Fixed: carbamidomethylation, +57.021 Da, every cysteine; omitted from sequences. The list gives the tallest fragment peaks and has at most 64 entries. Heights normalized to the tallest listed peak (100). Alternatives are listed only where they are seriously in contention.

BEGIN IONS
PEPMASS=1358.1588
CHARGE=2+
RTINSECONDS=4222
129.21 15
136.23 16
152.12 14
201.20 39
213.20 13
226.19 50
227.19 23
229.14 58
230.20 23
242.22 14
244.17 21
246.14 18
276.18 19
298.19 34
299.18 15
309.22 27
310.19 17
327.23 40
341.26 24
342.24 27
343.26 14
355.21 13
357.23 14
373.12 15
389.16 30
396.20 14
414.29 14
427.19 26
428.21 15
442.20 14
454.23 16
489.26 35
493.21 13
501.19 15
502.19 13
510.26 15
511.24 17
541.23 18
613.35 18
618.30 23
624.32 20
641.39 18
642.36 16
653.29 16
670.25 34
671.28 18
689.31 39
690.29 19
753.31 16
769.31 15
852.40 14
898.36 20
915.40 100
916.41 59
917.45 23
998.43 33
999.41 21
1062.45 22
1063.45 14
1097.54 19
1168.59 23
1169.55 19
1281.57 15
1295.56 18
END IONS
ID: DLLCDPQTSGGLLLAVM[+15.9949]PEAENEVK
P(correct): 0.90
Competing matches: none
Elemental formula: C115H191N29O42S2
Error: -4.1 ppm
Share of listed intensity explained: 34%
Backbone bonds with an ion: 9 of 24
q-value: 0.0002
Organism: Escherichia coli
Precursor neutral mass: 2714.303 Da
Order taken from the database: D1-L2, D5-V16, P18-E19, N22-E23, V24-K25
Explained peaks: y2 = 246.14, y4 = 489.26, y5 = 618.30, y6 = 689.31, y8 = 915.40, y9 = 1062.45, b2 = 229.14, b3 = 342.24, b4 = 502.19, y3-H2O = 357.23, y8-NH3 = 898.36, a2 = 201.20, y6 isotope = 690.29, y8 isotope = 916.41, y9 isotope = 1063.45

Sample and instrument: Derived from Escherichia coli. Recorded for this sample: material: cell pellet; medium: Mueller-Hinton II broth; time: overnight culture. Protease: trypsin. Tandem mass spectra were obtained on Orbitrap Fusion Lumos by means of HCD fragmentation. Low-resolution MS/MS; allow 0.5 m/z on fragment masses.